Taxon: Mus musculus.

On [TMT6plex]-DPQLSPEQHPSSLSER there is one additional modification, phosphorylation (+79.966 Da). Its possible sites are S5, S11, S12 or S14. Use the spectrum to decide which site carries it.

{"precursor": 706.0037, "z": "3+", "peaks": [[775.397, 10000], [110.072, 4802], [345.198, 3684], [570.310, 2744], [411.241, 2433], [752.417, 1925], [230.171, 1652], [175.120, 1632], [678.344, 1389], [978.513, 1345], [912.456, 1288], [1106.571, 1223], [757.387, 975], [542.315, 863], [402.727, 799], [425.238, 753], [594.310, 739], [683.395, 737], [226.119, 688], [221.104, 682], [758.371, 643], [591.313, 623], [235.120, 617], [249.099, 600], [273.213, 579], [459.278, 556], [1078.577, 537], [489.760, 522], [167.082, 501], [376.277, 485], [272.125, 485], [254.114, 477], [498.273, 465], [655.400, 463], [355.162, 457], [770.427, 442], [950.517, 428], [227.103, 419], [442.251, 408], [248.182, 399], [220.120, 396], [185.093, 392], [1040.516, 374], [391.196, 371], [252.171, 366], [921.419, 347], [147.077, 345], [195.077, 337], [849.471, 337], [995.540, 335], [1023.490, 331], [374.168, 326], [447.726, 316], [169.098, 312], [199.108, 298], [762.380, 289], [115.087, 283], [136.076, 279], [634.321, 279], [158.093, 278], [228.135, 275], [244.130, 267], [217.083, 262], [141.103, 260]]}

Localized to S5: [TMT6plex]-DPQLS[Phospho]PEQHPSSLSER. Placement on S5 fits y6+ at 678.344, y7+ at 775.397 and y8+ at 912.456; placement on S11 does not. There is a fit between y6+ at 678.344, y7+ at 775.397 and y8+ at 912.456 and S5, and none between y6+ at 678.344, y7+ at 775.397 and y8+ at 912.456 and S12. S5, not S14, is consistent with y6+ at 678.344, y7+ at 775.397 and y8+ at 912.456.

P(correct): 99%
Explained peaks: 175.120 y1+ +R, 391.196 y3+ +SE, 591.313 y5+ +SL, 678.344 y6+ +S, 775.397 y7+ +P, 912.456 y8+ +H, 1040.516 y9+ +Q, 345.198 b1+ +[TMT6plex]-D, 442.251 b2+ +P, 570.310 b3+ +Q, 683.395 b4+ +L, 158.093 y1-NH3+, 374.168 y3-NH3+, 244.130 y4-NH3++, 757.387 y7-H2O+, 758.371 y7-NH3+, 447.726 y8-H2O++, 1023.490 y9-NH3+, 752.417 b5-H3PO4+, 849.471 b6-H3PO4+, 978.513 b7-H3PO4+, 1106.571 b8-H3PO4+, 542.315 a3+, 655.400 a4+, 167.082 PS-H2O internal, 185.093 PS internal, 199.108 PE-CO internal, 217.083 SE internal, 226.119 PQ internal, 227.103 PE internal, 235.120 HP internal, 254.114 PSS-H2O internal, 272.125 PSS internal, 355.162 PEQ internal, 110.072 Imm-H, 230.171 tag ion